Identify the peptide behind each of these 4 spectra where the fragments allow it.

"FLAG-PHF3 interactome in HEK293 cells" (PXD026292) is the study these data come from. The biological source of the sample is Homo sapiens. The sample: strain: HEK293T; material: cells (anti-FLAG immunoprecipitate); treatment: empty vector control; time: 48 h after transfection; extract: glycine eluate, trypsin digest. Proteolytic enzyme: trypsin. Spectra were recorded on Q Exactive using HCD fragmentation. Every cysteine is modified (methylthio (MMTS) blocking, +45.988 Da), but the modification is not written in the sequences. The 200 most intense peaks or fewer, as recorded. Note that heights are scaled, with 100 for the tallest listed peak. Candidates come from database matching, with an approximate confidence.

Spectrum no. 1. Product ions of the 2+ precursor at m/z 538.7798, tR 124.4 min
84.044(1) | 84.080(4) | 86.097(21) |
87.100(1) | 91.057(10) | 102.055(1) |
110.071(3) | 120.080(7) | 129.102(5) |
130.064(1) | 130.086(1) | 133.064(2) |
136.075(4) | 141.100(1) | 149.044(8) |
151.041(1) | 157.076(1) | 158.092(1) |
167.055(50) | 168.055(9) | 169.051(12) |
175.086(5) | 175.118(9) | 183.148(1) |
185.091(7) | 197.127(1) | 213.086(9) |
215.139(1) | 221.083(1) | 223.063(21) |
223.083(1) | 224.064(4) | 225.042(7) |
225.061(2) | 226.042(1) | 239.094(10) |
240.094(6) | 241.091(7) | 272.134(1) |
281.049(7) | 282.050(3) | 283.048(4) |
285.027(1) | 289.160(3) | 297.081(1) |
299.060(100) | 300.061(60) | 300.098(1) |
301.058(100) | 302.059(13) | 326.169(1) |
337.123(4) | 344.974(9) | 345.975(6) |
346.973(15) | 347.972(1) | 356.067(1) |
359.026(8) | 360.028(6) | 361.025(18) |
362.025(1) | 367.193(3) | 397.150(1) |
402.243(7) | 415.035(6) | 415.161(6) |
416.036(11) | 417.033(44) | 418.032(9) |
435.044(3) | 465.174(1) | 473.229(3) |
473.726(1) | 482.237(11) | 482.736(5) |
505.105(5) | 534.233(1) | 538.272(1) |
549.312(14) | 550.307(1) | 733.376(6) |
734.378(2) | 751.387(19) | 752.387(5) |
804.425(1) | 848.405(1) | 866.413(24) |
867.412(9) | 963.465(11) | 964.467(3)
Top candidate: IPDW(+15.99)FLNR
Est. probability: 90%
Modified residues: oxidation on W4; Monoisotopic mass: 1075.5451 Da; Precursor error: -0.0 ppm
Interpreted peaks: 175.118 (y1 +R), 289.160 (y2 +N), 402.243 (y3 +L), 549.312 (y4 +F), 751.387 (y5 +W(+15.99)), 866.413 (y6 +D), 963.465 (y7 +P), 482.237 (y7++), 326.169 (b3 +IPD), 158.092 (y1-NH3), 272.134 (y2-NH3), 848.405 (y6-H2O), 473.229 (y7-H2O++), 183.148 (a2), 86.097 (imm(L/I)), 120.080 (imm(F)), 87.100 (imm(L/I) isotope), 482.736 (y7++ isotope), 752.387 (y5 isotope), 867.412 (y6 isotope), 964.467 (y7 isotope)

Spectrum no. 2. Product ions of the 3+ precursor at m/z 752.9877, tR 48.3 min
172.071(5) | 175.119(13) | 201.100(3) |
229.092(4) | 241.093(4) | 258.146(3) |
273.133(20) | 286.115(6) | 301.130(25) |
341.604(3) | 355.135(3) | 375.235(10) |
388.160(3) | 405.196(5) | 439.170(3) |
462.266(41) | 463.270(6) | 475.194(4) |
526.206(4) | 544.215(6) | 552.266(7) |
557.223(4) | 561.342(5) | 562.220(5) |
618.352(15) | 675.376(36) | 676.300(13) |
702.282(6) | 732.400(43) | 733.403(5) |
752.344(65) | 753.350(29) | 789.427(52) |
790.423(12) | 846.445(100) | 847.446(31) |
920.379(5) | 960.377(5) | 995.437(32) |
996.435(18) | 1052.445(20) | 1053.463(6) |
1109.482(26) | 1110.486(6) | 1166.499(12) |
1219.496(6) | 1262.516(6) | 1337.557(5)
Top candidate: HYSSSRSGGGGGGGGCGGGGGVSSLR as its M+1 isotope
Est. probability: 90%
Modified residues: only the fixed ones; Monoisotopic mass: 2254.9556 Da
Interpreted peaks: 175.119 (y1 +R), 375.235 (y3 +SL), 462.266 (y4 +S), 561.342 (y5 +V), 618.352 (y6 +G), 675.376 (y7 +G), 732.400 (y8 +G), 789.427 (y9 +G), 846.445 (y10 +G), 995.437 (y11 +C), 1052.445 (y12 +G), 1109.482 (y13 +G), 1166.499 (y14 +G), 1337.557 (y17 +GGG), 301.130 (b2 +HY), 388.160 (b3 +S), 475.194 (b4 +S), 562.220 (b5 +S), 1262.516 (y16-H2O), 229.092 (b4-H2O++), 544.215 (b5-H2O), 273.133 (a2), 172.071 (internal GGG), 463.270 (y4 isotope), 733.403 (y8 isotope), 847.446 (y10 isotope), 996.435 (y11 isotope), 1110.486 (y13 isotope)

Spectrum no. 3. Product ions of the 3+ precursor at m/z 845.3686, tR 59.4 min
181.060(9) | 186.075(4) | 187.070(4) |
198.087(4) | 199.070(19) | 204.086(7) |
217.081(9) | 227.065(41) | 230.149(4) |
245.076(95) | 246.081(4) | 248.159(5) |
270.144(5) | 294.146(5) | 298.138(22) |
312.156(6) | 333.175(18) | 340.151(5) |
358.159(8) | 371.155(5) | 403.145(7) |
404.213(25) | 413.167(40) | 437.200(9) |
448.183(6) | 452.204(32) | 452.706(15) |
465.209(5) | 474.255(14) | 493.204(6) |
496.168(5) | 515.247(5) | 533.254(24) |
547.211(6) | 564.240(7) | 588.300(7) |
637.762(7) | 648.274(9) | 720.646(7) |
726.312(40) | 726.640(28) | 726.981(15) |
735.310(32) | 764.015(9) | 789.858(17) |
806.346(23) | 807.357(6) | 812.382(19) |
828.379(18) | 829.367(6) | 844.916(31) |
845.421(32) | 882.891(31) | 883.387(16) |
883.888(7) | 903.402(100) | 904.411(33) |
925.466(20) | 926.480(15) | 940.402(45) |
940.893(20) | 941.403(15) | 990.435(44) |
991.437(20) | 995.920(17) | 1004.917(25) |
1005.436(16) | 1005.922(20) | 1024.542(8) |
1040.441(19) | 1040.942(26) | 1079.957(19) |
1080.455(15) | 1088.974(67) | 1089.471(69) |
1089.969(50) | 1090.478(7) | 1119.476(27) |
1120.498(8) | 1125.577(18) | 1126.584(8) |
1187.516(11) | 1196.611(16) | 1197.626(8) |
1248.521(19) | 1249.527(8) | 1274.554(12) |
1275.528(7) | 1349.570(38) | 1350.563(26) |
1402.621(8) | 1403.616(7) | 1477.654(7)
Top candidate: EDLPAEN(+0.98)GETKTEESPASDEAGEK
Est. probability: 99%
Modified residues: deamidation on N7; Monoisotopic mass: 2533.0827 Da; Precursor error: +0.5 ppm
Interpreted peaks: 333.175 (y3 +GEK), 404.213 (y4 +A), 533.254 (y5 +E), 648.274 (y6 +D), 735.310 (y7 +S), 806.346 (y8 +A), 903.402 (y9 +P), 452.204 (y9++), 990.435 (y10 +S), 1119.476 (y11 +E), 1248.521 (y12 +E), 1349.570 (y13 +T), 1477.654 (y14 +K), 789.858 (y15++ +T), 882.891 (y17++ +GE), 940.402 (y18++ +N(+0.98)), 1004.917 (y19++ +E), 1040.441 (y20++ +A), 1088.974 (y21++ +P), 726.312 (y21+++), 245.076 (b2 +ED), 358.159 (b3 +L), 515.247 (y5-H2O), 995.920 (y19-H2O++), 1079.957 (y21-H2O++), 227.065 (b2-H2O), 340.151 (b3-H2O), 437.200 (b4-H2O), 217.081 (a2), 187.070 (internal GE), 230.149 (internal TK), 298.138 (internal PAE), 371.155 (internal PASD), 403.145 (internal N(+0.98)GET), 413.167 (internal PAEN(+0.98)), 246.081 (b2 isotope), 452.706 (y9++ isotope), 726.640 (y21+++ isotope), 726.981 (y21+++ 2nd isotope), 883.387 (y17++ isotope), 883.888 (y17++ 2nd isotope), 904.411 (y9 isotope), 991.437 (y10 isotope), 1040.942 (y20++ isotope), 1080.455 (y21-H2O++ isotope), 1089.471 (y21++ isotope), 1089.969 (y21++ 2nd isotope), 1090.478 (y21++ 3rd isotope), 1249.527 (y12 isotope), 1350.563 (y13 isotope)

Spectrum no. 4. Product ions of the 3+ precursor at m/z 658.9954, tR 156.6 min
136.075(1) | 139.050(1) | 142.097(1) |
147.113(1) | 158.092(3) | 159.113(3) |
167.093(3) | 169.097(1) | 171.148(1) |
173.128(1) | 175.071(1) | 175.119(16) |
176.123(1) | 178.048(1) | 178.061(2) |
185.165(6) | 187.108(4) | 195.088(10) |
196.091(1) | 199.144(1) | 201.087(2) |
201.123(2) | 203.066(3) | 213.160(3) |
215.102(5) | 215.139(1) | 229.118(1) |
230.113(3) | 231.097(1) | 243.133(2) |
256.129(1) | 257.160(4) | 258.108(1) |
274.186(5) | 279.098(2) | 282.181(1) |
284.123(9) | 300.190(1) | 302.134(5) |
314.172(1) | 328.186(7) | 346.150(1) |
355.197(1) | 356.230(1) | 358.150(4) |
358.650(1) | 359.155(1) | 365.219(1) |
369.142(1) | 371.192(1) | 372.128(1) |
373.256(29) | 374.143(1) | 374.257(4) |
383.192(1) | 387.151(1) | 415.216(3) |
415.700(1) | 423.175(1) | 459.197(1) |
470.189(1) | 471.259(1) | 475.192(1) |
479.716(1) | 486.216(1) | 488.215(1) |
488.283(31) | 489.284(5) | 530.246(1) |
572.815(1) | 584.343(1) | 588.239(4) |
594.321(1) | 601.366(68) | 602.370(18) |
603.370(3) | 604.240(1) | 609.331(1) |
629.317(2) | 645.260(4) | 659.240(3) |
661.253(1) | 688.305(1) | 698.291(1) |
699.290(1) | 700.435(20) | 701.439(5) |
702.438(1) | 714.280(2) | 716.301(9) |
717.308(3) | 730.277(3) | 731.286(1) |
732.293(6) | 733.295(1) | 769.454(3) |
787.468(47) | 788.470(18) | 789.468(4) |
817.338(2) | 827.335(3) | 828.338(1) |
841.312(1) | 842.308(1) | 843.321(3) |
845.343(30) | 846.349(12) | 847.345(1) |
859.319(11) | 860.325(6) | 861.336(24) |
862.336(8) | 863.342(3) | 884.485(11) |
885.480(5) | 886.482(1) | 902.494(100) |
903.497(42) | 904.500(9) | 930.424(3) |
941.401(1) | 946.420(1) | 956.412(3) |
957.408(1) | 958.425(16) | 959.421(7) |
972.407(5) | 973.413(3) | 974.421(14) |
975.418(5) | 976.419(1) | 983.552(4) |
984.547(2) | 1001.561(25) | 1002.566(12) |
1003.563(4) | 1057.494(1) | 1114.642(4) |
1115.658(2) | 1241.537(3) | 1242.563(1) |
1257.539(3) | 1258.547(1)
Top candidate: unidentified